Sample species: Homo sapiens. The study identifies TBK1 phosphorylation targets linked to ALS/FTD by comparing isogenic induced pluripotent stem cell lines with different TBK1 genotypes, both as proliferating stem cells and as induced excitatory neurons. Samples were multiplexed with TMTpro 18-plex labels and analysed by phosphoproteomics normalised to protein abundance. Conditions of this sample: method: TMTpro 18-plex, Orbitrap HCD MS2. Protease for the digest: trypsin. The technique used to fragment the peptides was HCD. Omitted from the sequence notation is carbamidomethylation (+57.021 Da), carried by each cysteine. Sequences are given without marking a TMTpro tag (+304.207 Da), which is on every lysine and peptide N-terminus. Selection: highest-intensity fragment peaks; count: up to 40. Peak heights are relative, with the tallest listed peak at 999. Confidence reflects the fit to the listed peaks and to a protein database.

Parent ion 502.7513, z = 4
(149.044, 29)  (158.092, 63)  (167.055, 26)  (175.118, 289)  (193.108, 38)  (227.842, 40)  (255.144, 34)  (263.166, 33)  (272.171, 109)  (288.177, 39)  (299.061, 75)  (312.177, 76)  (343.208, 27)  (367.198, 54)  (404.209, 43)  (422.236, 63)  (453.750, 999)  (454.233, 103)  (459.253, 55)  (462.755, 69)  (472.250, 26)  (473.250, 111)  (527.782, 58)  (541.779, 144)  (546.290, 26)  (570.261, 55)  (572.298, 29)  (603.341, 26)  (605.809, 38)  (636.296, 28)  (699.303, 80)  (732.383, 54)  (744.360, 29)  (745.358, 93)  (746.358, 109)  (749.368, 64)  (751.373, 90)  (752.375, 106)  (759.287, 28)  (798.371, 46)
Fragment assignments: 158.092 y1-NH3, 175.118 y1, 312.177 y2, 404.209 b7^3, 473.250 b5^2, 541.779 b6^2, 570.261 y4, 605.809 b7^2, 699.303 y5, 798.371 y6
Shortlist:
1) REPEEHQVEEEHR: 0.99
Modifications: only the fixed ones | Chemical formula: C77[13C]7H131N25[15N]2O30 | Calculated mass: 2006.9731 Da | Precursor error: +1.5 ppm | Bonds covered: 7 of 12 | Protein: Golgi integral membrane protein 4 (GOLIM4, O00461) | Neutral mass: 2006.976 Da | Residues the ladder does not order: R1-E5